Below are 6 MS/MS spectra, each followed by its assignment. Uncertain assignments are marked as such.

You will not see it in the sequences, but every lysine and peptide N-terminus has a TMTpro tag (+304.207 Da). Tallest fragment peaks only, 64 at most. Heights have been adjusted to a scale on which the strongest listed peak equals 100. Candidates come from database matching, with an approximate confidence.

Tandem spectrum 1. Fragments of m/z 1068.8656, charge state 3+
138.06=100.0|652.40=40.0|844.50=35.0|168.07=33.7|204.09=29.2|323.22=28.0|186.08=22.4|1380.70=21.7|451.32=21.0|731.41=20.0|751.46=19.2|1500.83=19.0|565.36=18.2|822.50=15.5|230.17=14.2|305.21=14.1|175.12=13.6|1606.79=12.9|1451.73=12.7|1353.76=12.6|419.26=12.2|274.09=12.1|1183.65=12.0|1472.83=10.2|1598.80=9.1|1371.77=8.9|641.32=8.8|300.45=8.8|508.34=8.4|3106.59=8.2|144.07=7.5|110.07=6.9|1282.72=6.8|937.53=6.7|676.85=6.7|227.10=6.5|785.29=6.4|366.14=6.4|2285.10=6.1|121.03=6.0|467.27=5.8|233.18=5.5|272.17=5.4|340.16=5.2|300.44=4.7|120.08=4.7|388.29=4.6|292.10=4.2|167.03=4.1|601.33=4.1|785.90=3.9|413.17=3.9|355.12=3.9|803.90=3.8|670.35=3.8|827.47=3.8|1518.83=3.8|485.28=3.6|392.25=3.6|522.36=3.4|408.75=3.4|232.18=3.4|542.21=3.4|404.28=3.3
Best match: SRNS[Phospho]LPNQVAFPEGEEQDAVSGGK (confidence 98%)
Neutral mass: 3203.575 Da
Annotation:
138.06=100.0 none|652.40=40.0 y4|844.50=35.0 b5-H3PO4|168.07=33.7 none|204.09=29.2 none|323.22=28.0 none|186.08=22.4 none|1380.70=21.7 b9|451.32=21.0 y1|731.41=20.0 b4-H3PO4|751.46=19.2 y5|1500.83=19.0 b11-H3PO4|565.36=18.2 y3|822.50=15.5 y6|230.17=14.2 none|305.21=14.1 cleaved tag|175.12=13.6 none|1606.79=12.9 y13|1451.73=12.7 b10|1353.76=12.6 b10-H3PO4|419.26=12.2 none|274.09=12.1 none|1183.65=12.0 b8-H3PO4|1472.83=10.2 none|1598.80=9.1 b11|1371.77=8.9 none|641.32=8.8 b8++|300.45=8.8 none|508.34=8.4 y2|3106.59=8.2 none|144.07=7.5 none|110.07=6.9 none|1282.72=6.8 b9-H3PO4|937.53=6.7 y7|676.85=6.7 none|227.10=6.5 internal-PE|785.29=6.4 none|366.14=6.4 none|2285.10=6.1 b18-H3PO4|121.03=6.0 none|467.27=5.8 none|233.18=5.5 none|272.17=5.4 none|340.16=5.2 internal-PNQ|300.44=4.7 none|120.08=4.7 imm F|388.29=4.6 none|292.10=4.2 none|167.03=4.1 none|601.33=4.1 none|785.90=3.9 none|413.17=3.9 internal-PEGE|355.12=3.9 none|803.90=3.8 y13++|670.35=3.8 none|827.47=3.8 none|1518.83=3.8 none|485.28=3.6 none|392.25=3.6 b1|522.36=3.4 none|408.75=3.4 none|232.18=3.4 none|542.21=3.4 internal-PEGEE|404.28=3.3 none

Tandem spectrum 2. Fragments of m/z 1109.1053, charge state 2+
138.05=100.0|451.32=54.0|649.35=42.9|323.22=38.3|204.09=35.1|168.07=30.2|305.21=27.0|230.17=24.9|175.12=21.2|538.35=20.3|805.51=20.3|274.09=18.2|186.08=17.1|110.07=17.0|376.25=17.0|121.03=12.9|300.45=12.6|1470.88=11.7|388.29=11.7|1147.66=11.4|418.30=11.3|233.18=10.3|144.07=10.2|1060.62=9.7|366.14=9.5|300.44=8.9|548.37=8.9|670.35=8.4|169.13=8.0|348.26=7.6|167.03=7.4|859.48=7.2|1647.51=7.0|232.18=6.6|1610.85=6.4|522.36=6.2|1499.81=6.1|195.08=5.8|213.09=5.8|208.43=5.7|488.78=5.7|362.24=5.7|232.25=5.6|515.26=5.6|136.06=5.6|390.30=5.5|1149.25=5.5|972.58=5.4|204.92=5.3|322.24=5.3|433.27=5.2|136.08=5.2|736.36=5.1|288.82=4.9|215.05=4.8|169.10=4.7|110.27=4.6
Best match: AASDPLLSSVS[Phospho]PAVSK (confidence 70%); or AASDPLLSS[Phospho]VSPAVSK (confidence 20%); or AASDPLLS[Phospho]SVSPAVSK (confidence 5%)
Positional isomers that this scan does not fully resolve.
Neutral mass: 2216.196 Da
Annotation (first sequence):
138.05=100.0 none|451.32=54.0 y1|649.35=42.9 b4|323.22=38.3 none|204.09=35.1 none|168.07=30.2 none|305.21=27.0 cleaved tag|230.17=24.9 none|175.12=21.2 none|538.35=20.3 y2|805.51=20.3 y5|274.09=18.2 none|186.08=17.1 none|110.07=17.0 none|376.25=17.0 b1|121.03=12.9 none|300.45=12.6 none|1470.88=11.7 y12-H3PO4|388.29=11.7 none|1147.66=11.4 y9-H3PO4|418.30=11.3 none|233.18=10.3 none|144.07=10.2 none|1060.62=9.7 y8-H3PO4|366.14=9.5 none|300.44=8.9 none|548.37=8.9 none|670.35=8.4 none|169.13=8.0 none|348.26=7.6 a1|167.03=7.4 none|859.48=7.2 b6|1647.51=7.0 none|232.18=6.6 none|1610.85=6.4 none|522.36=6.2 none|1499.81=6.1 none|195.08=5.8 none|213.09=5.8 none|208.43=5.7 none|488.78=5.7 none|362.24=5.7 none|232.25=5.6 none|515.26=5.6 none|136.06=5.6 none|390.30=5.5 none|1149.25=5.5 none|972.58=5.4 b7|204.92=5.3 none|322.24=5.3 none|433.27=5.2 none|136.08=5.2 none|736.36=5.1 none|288.82=4.9 none|215.05=4.8 none|169.10=4.7 none|110.27=4.6 none

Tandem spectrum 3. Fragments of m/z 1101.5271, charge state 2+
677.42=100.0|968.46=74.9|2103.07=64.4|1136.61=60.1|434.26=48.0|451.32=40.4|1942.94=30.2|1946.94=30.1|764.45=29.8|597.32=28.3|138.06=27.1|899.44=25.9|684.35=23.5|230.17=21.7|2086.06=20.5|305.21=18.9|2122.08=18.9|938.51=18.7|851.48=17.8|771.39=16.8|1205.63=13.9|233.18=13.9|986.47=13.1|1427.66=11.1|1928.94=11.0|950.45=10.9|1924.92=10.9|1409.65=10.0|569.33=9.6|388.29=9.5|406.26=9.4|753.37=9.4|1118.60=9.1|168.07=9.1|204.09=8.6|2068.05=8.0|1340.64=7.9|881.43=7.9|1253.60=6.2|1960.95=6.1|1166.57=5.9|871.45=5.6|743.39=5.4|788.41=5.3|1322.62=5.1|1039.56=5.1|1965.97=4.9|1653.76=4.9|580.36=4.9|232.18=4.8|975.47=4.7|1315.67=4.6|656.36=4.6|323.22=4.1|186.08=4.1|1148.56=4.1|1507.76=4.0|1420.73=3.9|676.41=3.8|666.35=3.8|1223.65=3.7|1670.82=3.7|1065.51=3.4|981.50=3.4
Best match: EYSSQS[Phospho]PTSSSPEK (confidence 99%)
Neutral mass: 2201.040 Da
Annotation:
677.42=100.0 y3|968.46=74.9 b6-H3PO4|2103.07=64.4 none|1136.61=60.1 y8|434.26=48.0 b1|451.32=40.4 y1|1942.94=30.2 none|1946.94=30.1 none|764.45=29.8 y4|597.32=28.3 b2|138.06=27.1 none|899.44=25.9 b5|684.35=23.5 b3|230.17=21.7 none|2086.06=20.5 none|305.21=18.9 cleaved tag|2122.08=18.9 none|938.51=18.7 y6|851.48=17.8 y5|771.39=16.8 b4|1205.63=13.9 y9-H3PO4|233.18=13.9 none|986.47=13.1 none|1427.66=11.1 b11-H3PO4|1928.94=11.0 none|950.45=10.9 none|1924.92=10.9 none|1409.65=10.0 none|569.33=9.6 a2|388.29=9.5 none|406.26=9.4 a1|753.37=9.4 b4-H2O|1118.60=9.1 y8-H2O|168.07=9.1 none|204.09=8.6 none|2068.05=8.0 none|1340.64=7.9 b10-H3PO4|881.43=7.9 b5-H2O|1253.60=6.2 b9-H3PO4|1960.95=6.1 none|1166.57=5.9 b8-H3PO4|871.45=5.6 a5|743.39=5.4 a4|788.41=5.3 none|1322.62=5.1 none|1039.56=5.1 y7|1965.97=4.9 none|1653.76=4.9 b13-H3PO4|580.36=4.9 y2|232.18=4.8 none|975.47=4.7 none|1315.67=4.6 none|656.36=4.6 a3|323.22=4.1 none|186.08=4.1 none|1148.56=4.1 none|1507.76=4.0 y12-H3PO4|1420.73=3.9 y11-H3PO4|676.41=3.8 none|666.35=3.8 b3-H2O|1223.65=3.7 none|1670.82=3.7 y13-H3PO4|1065.51=3.4 b7-H3PO4|981.50=3.4 none

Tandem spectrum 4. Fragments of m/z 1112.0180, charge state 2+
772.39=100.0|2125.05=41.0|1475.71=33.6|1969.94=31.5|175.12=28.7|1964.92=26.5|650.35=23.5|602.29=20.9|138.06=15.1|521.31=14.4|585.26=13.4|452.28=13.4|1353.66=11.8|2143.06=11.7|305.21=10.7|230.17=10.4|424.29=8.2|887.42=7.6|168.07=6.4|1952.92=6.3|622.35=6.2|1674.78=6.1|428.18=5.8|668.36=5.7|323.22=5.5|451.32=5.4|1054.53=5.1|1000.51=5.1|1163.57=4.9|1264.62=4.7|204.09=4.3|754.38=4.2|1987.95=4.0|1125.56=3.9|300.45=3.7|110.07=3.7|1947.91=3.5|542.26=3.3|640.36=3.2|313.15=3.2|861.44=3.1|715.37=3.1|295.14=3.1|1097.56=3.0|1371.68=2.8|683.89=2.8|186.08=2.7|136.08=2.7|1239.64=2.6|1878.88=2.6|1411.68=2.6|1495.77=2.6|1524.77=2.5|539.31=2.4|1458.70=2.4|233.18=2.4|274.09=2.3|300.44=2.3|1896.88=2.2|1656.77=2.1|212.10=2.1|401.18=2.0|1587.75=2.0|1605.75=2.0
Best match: FS[Phospho]EPNTYIDGLPSQDR (confidence 99%)
Neutral mass: 2222.021 Da
Annotation:
772.39=100.0 y7|2125.05=41.0 none|1475.71=33.6 y13|1969.94=31.5 none|175.12=28.7 y1|1964.92=26.5 none|650.35=23.5 b3-H3PO4|602.29=20.9 y5|138.06=15.1 none|521.31=14.4 b2-H3PO4|585.26=13.4 y5-NH3|452.28=13.4 b1|1353.66=11.8 b9-H3PO4|2143.06=11.7 none|305.21=10.7 cleaved tag|230.17=10.4 none|424.29=8.2 a1|887.42=7.6 y8|168.07=6.4 none|1952.92=6.3 none|622.35=6.2 none|1674.78=6.1 none|428.18=5.8 internal-PSQD|668.36=5.7 none|323.22=5.5 none|451.32=5.4 none|1054.53=5.1 none|1000.51=5.1 y9|1163.57=4.9 y10|1264.62=4.7 y11|204.09=4.3 none|754.38=4.2 y7-H2O|1987.95=4.0 none|1125.56=3.9 b7-H3PO4|300.45=3.7 none|110.07=3.7 none|1947.91=3.5 none|542.26=3.3 none|640.36=3.2 none|313.15=3.2 internal-PNT|861.44=3.1 b5-H3PO4|715.37=3.1 y6|295.14=3.1 internal-PNT-H2O|1097.56=3.0 none|1371.68=2.8 none|683.89=2.8 none|186.08=2.7 none|136.08=2.7 imm Y|1239.64=2.6 none|1878.88=2.6 none|1411.68=2.6 none|1495.77=2.6 none|1524.77=2.5 none|539.31=2.4 none|1458.70=2.4 none|233.18=2.4 none|274.09=2.3 none|300.44=2.3 none|1896.88=2.2 none|1656.77=2.1 none|212.10=2.1 internal-PN|401.18=2.0 y3-NH3|1587.75=2.0 none|1605.75=2.0 none

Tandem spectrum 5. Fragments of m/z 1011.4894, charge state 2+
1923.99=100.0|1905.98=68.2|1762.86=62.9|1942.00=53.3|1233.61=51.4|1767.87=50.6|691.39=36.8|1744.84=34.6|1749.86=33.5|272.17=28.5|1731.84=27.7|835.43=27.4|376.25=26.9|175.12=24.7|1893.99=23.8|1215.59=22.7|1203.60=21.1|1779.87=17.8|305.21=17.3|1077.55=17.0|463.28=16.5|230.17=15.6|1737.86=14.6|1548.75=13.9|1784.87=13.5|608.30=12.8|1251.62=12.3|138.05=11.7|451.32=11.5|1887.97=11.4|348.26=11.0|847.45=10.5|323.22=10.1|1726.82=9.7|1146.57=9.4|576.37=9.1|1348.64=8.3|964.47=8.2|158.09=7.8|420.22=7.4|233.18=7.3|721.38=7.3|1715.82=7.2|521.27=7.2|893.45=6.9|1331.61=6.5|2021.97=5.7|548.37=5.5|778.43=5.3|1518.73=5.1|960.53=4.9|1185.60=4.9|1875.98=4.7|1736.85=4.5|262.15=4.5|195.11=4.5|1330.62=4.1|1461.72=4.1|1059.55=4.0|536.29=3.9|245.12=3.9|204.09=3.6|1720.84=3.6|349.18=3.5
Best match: ASIDSS[Phospho]LENLSTASSR (confidence 99%)
Neutral mass: 2020.964 Da
Annotation:
1923.99=100.0 none|1905.98=68.2 none|1762.86=62.9 none|1942.00=53.3 none|1233.61=51.4 y12-H3PO4|1767.87=50.6 none|691.39=36.8 b4|1744.84=34.6 none|1749.86=33.5 none|272.17=28.5 none|1731.84=27.7 none|835.43=27.4 y8|376.25=26.9 b1|175.12=24.7 y1|1893.99=23.8 none|1215.59=22.7 none|1203.60=21.1 none|1779.87=17.8 none|305.21=17.3 cleaved tag|1077.55=17.0 y10|463.28=16.5 b2|230.17=15.6 none|1737.86=14.6 none|1548.75=13.9 y15-H3PO4|1784.87=13.5 none|608.30=12.8 y6|1251.62=12.3 none|138.05=11.7 none|451.32=11.5 none|1887.97=11.4 none|348.26=11.0 a1|847.45=10.5 b6-H3PO4|323.22=10.1 none|1726.82=9.7 none|1146.57=9.4 y11-H3PO4|576.37=9.1 b3|1348.64=8.3 y13-H3PO4|964.47=8.2 y9|158.09=7.8 y1-NH3|420.22=7.4 y4|233.18=7.3 none|721.38=7.3 y7|1715.82=7.2 none|521.27=7.2 y5|893.45=6.9 none|1331.61=6.5 none|2021.97=5.7 precursor|548.37=5.5 a3|778.43=5.3 b5|1518.73=5.1 none|960.53=4.9 b7-H3PO4|1185.60=4.9 none|1875.98=4.7 none|1736.85=4.5 none|262.15=4.5 y2|195.11=4.5 none|1330.62=4.1 none|1461.72=4.1 y14-H3PO4|1059.55=4.0 none|536.29=3.9 none|245.12=3.9 y2-NH3|204.09=3.6 none|1720.84=3.6 none|349.18=3.5 y3

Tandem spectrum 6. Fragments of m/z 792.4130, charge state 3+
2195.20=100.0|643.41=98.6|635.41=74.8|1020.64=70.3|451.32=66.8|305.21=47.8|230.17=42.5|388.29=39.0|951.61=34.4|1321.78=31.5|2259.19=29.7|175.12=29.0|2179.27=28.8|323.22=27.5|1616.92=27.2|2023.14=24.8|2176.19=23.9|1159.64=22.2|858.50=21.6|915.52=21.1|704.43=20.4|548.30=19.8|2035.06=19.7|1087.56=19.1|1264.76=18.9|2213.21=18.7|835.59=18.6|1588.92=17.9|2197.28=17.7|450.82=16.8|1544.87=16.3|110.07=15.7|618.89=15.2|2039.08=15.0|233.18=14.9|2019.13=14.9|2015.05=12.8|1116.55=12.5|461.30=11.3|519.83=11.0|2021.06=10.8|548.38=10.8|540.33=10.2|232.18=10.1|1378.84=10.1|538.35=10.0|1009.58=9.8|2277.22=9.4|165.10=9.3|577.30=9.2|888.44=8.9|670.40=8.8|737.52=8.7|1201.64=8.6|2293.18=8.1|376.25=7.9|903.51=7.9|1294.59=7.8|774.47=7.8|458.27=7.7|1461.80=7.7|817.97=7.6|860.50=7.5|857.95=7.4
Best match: KVDS[Phospho]PFGPGS[Phospho]PSK (confidence 99%)
Neutral mass: 2374.217 Da
Annotation:
2195.20=100.0 none|643.41=98.6 none|635.41=74.8 y3|1020.64=70.3 b4-H3PO4|451.32=66.8 y1|305.21=47.8 cleaved tag|230.17=42.5 none|388.29=39.0 none|951.61=34.4 b3|1321.78=31.5 b7-H3PO4|2259.19=29.7 none|175.12=29.0 none|2179.27=28.8 none|323.22=27.5 none|1616.92=27.2 none|2023.14=24.8 none|2176.19=23.9 none|1159.64=22.2 y9-H3PO4|858.50=21.6 y6-H3PO4|915.52=21.1 y7-H3PO4|704.43=20.4 y4-H3PO4|548.30=19.8 none|2035.06=19.7 none|1087.56=19.1 none|1264.76=18.9 b6-H3PO4|2213.21=18.7 none|835.59=18.6 none|1588.92=17.9 none|2197.28=17.7 none|450.82=16.8 none|1544.87=16.3 none|110.07=15.7 none|618.89=15.2 none|2039.08=15.0 none|233.18=14.9 none|2019.13=14.9 none|2015.05=12.8 none|1116.55=12.5 none|461.30=11.3 none|519.83=11.0 none|2021.06=10.8 none|548.38=10.8 none|540.33=10.2 none|232.18=10.1 none|1378.84=10.1 none|538.35=10.0 y2|1009.58=9.8 none|2277.22=9.4 none|165.10=9.3 none|577.30=9.2 none|888.44=8.9 none|670.40=8.8 none|737.52=8.7 b1|1201.64=8.6 none|2293.18=8.1 none|376.25=7.9 none|903.51=7.9 none|1294.59=7.8 none|774.47=7.8 none|458.27=7.7 y7-H3PO4++|1461.80=7.7 none|817.97=7.6 none|860.50=7.5 none|857.95=7.4 none

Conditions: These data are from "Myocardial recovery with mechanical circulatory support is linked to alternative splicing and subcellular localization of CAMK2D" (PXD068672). In terms of species, the sample is from Homo sapiens. The proteins had been digested by trypsin. The data come from Q Exactive HF-X. The software merged each recognised isotope cluster into one peak at charge 1.